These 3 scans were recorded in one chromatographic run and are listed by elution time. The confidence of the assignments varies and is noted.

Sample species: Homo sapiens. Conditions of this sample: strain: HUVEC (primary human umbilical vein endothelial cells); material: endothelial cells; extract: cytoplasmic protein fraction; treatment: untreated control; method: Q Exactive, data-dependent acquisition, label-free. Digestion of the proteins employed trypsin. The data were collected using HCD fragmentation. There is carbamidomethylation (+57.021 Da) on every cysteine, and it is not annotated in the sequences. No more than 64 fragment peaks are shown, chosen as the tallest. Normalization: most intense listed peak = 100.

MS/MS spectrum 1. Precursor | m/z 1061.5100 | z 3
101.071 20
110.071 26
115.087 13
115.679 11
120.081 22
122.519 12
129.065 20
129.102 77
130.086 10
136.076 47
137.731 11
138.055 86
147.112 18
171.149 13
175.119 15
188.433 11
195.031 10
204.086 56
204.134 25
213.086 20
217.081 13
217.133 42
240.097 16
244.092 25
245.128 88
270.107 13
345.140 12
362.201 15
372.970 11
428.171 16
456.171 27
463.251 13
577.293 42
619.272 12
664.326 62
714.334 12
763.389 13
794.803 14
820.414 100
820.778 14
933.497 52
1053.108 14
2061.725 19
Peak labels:
147.112 y_1
204.134 y_2
362.201 y_4
463.251 y_5
577.293 y_7
664.326 y_8
763.389 y_9
820.414 y_10
933.497 y_11
129.065 b_2
244.092 b_3
129.102 y_1-H2O
130.086 y_1-NH3
101.071 a_2
345.140 internal SEQ
110.071 immonium H
120.081 immonium F
Likeliest peptide: AGDSEQTLQNHQQPNGGEPFLIGVSGGTASGK with an M+1 precursor - fair, 75%; or AGDSEQTLQNHQQPN[+0.9840]GGEPFLIGVSGGTASGK - speculative, 10%; or anything else - speculative, 15%

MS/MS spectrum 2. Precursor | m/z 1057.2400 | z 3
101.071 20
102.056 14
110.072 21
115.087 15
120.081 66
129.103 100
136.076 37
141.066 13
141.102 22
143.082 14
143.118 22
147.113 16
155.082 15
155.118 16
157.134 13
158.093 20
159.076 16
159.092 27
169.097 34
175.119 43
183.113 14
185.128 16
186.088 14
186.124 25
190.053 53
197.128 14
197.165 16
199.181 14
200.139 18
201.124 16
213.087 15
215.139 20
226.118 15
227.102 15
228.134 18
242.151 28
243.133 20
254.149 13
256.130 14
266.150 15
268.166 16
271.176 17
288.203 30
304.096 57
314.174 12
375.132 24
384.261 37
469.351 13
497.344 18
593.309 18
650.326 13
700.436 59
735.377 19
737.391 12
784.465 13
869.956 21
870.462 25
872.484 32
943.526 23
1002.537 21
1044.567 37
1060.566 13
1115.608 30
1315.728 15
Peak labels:
175.119 y_1
288.203 y_2
700.436 y_6
872.484 y_8
943.526 y_9
1044.567 y_10
1115.608 y_11
1315.728 y_13
200.139 b_2
271.176 b_3
384.261 b_4
497.344 b_5
158.093 y_1-NH3
183.113 b_2-NH3
254.149 b_3-NH3
469.351 a_5
314.174 internal AEL
102.056 immonium E
Likeliest peptide: KAAIISAEGDSKAAELIAN[+0.9840]SLATAGDGLIELR - tentative, 50%; or KAAIISAEGDSKAAELIANSLATAGDGLIELR with an M+1 precursor - tentative, 40%

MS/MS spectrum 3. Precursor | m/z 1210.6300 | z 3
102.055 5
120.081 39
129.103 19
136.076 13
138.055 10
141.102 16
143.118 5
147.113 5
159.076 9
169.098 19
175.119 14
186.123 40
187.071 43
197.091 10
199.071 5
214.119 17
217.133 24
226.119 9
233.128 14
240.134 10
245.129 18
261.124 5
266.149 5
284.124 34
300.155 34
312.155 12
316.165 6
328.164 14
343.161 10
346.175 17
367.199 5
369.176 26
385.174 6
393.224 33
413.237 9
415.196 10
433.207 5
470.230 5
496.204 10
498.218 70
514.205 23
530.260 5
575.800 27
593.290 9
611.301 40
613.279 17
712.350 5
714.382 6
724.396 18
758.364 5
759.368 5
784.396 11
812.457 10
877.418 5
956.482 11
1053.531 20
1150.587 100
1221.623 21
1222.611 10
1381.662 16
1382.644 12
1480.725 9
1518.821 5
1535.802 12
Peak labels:
175.119 y_1
393.224 y_3
784.396 y_6
956.482 y_8
1053.531 y_9
1150.587 y_10
575.800 y_10²⁺
1221.623 y_11
1381.662 y_12
1480.725 y_13
470.230 y_8-NH3²⁺
199.071 b_2-NH3
312.155 b_3-NH3
369.176 b_4-NH3
498.218 b_5-NH3
611.301 b_6-NH3
141.102 internal PA-CO
159.076 internal GT
169.098 internal PA
187.071 internal GE
266.149 internal APP
284.124 internal PAD
300.155 internal LGE
367.199 internal APPT
413.237 internal LGEL
433.207 internal PTAY
530.260 internal PPTAY
613.279 internal PADTEV
102.055 immonium E
120.081 immonium F
136.076 immonium Y
143.118 immonium K(ac)
Likeliest peptide: QSLGELIGTLNAAK[+42.0106]VPADTEVVCAPPTAYIDFAR - good, 85%; or anything else - speculative, 15%
Calculated mass: 3628.8447 Da
Error: +6.5 ppm
Share of listed intensity explained: 64%
Cleavages seen: 9 of 33
Residues the ladder does not order: Q1-V21, T27-A28, Y29-D31, F32-A33